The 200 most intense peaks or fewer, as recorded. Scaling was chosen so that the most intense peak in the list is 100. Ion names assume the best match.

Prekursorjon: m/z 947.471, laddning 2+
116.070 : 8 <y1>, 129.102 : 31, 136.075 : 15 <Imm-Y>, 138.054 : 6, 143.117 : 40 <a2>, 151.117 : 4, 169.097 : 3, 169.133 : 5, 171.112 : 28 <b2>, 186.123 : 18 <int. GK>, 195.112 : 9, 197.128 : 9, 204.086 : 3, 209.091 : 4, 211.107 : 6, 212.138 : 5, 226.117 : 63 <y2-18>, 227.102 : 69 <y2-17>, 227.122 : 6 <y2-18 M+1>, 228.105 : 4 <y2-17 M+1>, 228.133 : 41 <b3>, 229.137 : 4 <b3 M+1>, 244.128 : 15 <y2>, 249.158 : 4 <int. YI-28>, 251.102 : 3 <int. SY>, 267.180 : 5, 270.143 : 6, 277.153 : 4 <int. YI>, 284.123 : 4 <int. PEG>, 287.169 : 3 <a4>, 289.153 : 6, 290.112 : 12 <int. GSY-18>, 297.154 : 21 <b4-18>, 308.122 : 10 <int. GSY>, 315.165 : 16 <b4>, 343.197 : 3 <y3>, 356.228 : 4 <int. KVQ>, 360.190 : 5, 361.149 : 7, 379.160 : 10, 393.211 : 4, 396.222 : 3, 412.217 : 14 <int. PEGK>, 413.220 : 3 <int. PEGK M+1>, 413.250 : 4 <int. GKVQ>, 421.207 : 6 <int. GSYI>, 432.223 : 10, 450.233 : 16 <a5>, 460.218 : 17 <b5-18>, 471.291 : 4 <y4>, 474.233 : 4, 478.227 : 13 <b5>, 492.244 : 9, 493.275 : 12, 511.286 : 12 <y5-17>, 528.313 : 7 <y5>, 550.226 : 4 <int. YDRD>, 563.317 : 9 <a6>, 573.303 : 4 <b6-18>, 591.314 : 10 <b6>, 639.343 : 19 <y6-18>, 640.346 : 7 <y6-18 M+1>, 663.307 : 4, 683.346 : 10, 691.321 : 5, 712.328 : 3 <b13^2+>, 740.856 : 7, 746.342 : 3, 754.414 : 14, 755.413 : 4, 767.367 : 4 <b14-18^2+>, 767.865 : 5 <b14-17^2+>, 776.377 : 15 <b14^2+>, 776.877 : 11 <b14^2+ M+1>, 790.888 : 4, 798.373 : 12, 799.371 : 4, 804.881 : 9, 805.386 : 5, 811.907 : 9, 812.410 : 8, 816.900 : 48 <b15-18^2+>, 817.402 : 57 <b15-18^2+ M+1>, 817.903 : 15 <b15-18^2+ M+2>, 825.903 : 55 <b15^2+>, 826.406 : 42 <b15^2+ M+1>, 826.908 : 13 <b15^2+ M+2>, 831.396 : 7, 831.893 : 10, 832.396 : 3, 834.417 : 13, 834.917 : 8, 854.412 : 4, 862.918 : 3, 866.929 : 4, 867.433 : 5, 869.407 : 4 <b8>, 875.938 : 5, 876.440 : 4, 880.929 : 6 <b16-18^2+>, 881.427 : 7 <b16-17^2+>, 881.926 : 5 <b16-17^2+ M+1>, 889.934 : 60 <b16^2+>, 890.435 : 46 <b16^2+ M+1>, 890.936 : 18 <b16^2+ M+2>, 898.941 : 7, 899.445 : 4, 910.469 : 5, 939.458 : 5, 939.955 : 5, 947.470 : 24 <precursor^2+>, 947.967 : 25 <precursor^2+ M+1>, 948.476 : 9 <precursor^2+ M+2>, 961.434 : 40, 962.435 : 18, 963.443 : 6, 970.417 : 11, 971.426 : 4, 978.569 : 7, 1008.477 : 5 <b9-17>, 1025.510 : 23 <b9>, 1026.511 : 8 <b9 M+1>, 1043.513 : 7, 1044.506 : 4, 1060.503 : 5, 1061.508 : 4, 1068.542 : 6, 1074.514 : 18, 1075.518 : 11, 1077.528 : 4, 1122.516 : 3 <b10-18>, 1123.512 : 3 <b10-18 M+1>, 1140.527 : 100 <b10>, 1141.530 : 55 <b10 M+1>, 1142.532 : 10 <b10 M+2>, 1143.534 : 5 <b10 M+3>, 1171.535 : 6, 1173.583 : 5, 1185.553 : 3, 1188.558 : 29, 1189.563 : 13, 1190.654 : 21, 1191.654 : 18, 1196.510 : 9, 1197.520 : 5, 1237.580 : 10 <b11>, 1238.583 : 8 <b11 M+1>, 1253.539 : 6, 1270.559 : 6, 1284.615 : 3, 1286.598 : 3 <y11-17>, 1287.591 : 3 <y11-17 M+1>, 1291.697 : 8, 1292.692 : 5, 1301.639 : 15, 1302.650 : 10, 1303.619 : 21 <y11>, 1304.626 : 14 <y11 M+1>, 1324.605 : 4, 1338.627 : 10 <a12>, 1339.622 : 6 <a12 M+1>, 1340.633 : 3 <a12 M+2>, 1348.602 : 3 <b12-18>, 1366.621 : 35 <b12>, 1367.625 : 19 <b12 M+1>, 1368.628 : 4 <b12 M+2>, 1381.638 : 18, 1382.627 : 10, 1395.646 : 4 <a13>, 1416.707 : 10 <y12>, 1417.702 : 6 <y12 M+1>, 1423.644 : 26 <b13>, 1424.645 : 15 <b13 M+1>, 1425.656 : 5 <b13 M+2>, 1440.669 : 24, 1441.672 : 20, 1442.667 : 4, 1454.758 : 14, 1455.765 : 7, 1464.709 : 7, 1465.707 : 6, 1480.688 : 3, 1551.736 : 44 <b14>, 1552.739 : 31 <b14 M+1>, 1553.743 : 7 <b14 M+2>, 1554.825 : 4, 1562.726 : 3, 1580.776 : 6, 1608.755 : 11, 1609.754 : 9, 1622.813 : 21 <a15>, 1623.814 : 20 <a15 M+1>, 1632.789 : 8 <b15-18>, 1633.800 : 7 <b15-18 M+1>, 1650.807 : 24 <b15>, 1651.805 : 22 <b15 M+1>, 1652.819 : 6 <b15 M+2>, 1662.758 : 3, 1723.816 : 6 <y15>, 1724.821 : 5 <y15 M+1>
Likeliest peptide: AVGSYIYDRDPEGKVQP
Estimated confidence: 98%
Elemental formula: C84H128N22O28 | Calculated monoisotopic mass: 1892.9268 Da | Intensity explained: 67% | Protein match: Cysteine-rich protein 2 (CRIP2, P52943) | Protein positions: 192-208 | Protein's organism: Homo sapiens | Residues whose order the peaks leave open: A1-V2, Y7-D8

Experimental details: Sample origin: Homo sapiens. Sample conditions: material: tumor tissue; clinical group: clear cell renal cell carcinoma; extract: HLA class II peptides (Tü39 and L243 immunoprecipitation). Enzyme: none (no digestion step). Mass spectrometer LTQ Orbitrap, fragmentation HCD.